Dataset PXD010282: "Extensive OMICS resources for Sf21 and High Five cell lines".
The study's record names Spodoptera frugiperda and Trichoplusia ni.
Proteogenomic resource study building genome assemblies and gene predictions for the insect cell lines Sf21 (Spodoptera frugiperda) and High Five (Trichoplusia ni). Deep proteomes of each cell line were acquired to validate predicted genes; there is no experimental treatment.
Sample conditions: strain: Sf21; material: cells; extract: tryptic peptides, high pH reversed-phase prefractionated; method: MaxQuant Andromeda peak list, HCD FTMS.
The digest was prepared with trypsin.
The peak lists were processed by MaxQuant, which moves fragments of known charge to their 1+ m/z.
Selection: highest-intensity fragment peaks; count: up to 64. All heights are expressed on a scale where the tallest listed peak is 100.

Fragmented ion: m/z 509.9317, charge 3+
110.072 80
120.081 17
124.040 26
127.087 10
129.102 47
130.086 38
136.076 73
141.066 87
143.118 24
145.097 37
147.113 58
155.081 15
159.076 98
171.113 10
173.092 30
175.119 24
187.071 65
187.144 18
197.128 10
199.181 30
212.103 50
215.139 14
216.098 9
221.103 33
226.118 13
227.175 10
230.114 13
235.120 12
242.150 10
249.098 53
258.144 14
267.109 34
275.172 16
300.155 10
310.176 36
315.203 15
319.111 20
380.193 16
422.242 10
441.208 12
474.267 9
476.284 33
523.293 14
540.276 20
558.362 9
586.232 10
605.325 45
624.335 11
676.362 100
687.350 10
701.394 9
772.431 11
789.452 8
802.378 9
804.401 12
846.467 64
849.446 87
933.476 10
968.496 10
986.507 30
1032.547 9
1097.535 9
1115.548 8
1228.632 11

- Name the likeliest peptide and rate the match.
  1) GELIEHPQTNVYK, probability 99%

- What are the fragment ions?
  y1 (147.113), y2 (310.176), y4 (523.293), y5 (624.335), y7 (849.446), y8 (986.507), y9 (1115.548), y10 (1228.632), b2 (187.071), b3 (300.155), y1-18 (129.102), y1-17 (130.086), y8-18 (968.496), y9-18 (1097.535), a2 (159.076), int IEH (380.193), int PQTN (441.208), int PQTNV (540.276), imm H (110.072), imm Y (136.076)

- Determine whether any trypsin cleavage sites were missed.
  It has none.

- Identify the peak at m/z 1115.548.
  You are looking at y9 at m/z 1115.548, which corresponds to the last 9 residues (EHPQTNVYK), charge 1+.

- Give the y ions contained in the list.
  y1, y2, y4, y5, y7, y8, y9 and y10.